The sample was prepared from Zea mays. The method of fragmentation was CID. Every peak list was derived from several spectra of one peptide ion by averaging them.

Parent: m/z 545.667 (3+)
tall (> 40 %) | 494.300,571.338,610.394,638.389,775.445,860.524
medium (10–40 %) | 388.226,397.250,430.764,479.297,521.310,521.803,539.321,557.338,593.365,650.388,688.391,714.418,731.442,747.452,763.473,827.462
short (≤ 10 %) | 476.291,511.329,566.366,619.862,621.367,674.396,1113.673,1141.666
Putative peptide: RPALTVHPIGVPHLK
Assignment confidence: firm
Other candidates: -
Calculated mass: 1633.9780 Da; Backbone bonds with an ion: 9 of 14; Order not fixed by the main ion series: R1-T5, L14-K15
Marked peaks:
638.389	b6
775.445	b7
610.394	a6
860.524	y8
571.338	b11^2
494.300	y4
650.388	y6
747.452	a7
521.803	b10^2
763.473	y7
539.321	b5
388.226	b7^2
397.250	y3
688.391	b13^2
593.365	y5
430.764	y8^2
521.310	b5-H2O
476.291	y4-H2O
1141.666	b11
619.862	b12^2
511.329	a5
1113.673	a11
621.367	b6-NH3